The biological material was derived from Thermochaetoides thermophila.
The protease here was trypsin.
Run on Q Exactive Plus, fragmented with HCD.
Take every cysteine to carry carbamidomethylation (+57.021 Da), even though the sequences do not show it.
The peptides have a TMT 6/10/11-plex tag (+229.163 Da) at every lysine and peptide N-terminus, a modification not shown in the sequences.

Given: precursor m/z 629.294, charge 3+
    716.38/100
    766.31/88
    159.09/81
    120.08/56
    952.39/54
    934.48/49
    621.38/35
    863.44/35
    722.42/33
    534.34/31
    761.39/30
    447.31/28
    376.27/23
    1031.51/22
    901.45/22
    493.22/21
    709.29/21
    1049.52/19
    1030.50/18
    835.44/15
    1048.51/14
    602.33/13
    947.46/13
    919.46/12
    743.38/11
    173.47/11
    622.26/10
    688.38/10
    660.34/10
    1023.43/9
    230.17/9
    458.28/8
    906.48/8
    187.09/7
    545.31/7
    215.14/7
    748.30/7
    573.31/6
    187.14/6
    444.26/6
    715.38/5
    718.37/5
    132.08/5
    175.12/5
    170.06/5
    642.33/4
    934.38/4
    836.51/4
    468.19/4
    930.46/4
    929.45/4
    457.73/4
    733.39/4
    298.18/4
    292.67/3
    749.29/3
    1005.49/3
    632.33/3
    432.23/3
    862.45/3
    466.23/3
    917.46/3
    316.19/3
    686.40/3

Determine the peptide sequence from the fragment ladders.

For precursor m/z 629.294 and charge 3+: neutral mass 1884.860 Da.

With water plus a proton (19.018) as the starting point, the y ladder from the C-terminus reads:
y1 175.12: +156.10 = R
y 493.22: +318.10 = residues not identified by this step
y 622.26: +129.04 = E
y 709.29: +87.03 = S
y 766.31: +57.02 = G
y 952.39: +186.08 = W
y 1023.43: +71.04 = A
How far from the last y ion to MH+? 862.44 = residues not identified by this step

b ions: N-terminus first, starting mass one proton (1.007):
b2 458.28: +457.27 = perhaps D + L/I, or E + V, or M + P, after taking off the terminal +229.16 (order unknown)
b3 545.31: +87.03 = S
b4 602.33: +57.02 = G
b5 716.38: +114.05 = N
b6 863.44: +147.06 = F
b7 934.48: +71.04 = A

Result: {457.27}SGNFAWGSE{318.10}R, incomplete where a mass is shown.

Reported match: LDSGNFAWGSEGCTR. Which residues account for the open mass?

457.27 = (+229.16)-LD (calculated 457.274)
318.10 = GC(+57.02)T (calculated 318.100)
The peptide's calculated mass is 1884.863 Da.

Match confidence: confident
Peak labels:
  716.38 b5
  766.31 y7
  159.09 imm W
  120.08 imm F
  952.39 y8
  934.48 b7
  863.44 b6
  493.22 y4
  709.29 y6
  602.33 b4
  622.26 y5
  688.38 a5
  1023.43 y9
  230.17 cleaved tag
  458.28 b2
  906.48 a7
  545.31 b3
  748.30 y7-H2O
  175.12 y1
  934.38 y8-H2O
  468.19 y8-NH3 2+
  917.46 b7-NH3
Another precursor seems to contribute: VDESTWTLTSSAK, 3+, precursor 628.34. Ions: y1 376.27, b2 444.26, y2 447.31, y3 534.34, b3 573.31, y4 621.38, b4 660.34, y5 722.42, b5 761.39, b6 947.46, b7 1048.51